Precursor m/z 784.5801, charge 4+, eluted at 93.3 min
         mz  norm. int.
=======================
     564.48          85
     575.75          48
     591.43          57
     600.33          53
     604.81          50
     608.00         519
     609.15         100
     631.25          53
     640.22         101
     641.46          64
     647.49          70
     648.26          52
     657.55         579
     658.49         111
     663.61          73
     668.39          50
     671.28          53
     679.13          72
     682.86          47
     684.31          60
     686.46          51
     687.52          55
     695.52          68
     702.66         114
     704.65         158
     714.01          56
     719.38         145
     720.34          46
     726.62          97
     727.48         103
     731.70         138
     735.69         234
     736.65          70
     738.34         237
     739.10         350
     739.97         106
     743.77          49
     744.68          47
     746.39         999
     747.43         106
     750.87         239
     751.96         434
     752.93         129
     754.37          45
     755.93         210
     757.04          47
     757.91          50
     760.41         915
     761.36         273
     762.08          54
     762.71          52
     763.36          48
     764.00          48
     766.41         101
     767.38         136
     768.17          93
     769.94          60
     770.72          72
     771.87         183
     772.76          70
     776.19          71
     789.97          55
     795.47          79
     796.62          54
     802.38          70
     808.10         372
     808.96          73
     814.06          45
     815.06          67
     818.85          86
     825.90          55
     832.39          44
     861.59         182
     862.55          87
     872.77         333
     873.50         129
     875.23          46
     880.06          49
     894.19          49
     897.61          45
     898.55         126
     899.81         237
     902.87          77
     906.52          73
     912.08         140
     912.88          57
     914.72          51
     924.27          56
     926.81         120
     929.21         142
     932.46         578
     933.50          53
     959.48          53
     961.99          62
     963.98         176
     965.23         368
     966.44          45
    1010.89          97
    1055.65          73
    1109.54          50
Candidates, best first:
* DQDS(+79.97)S(+79.97)DDERALEDWVSSETTALPRPR (confidence 99%)
Modifications: phosphorylation on S4 and phosphorylation on S5; Intensity explained: 27%; Species: Mus musculus; Residues whose order the peaks leave open: D1-A10, E12-D13, S17-R26
Labelled peaks: y10++ (564.48), y11++ (608.00), b10++ (640.22), y12++ (657.55), y13++ (750.87), p-H3PO4++++ (760.41), b13-H3PO4++ (769.94), b6+ or y14++ (808.10), b13++ (818.85), y15++ (872.77), b14++ (912.08), y16++ (929.21)

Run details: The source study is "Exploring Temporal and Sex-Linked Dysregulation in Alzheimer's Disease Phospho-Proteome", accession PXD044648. The origin of the sample is Mus musculus. Experimental condition: material: hippocampus; time: 9 months of age; extract: TiO2-enriched phosphopeptides. For digestion, trypsin was used. Spectra were recorded on LTQ Orbitrap Elite using CID fragmentation. Low-resolution MS/MS; allow 0.5 m/z on fragment masses.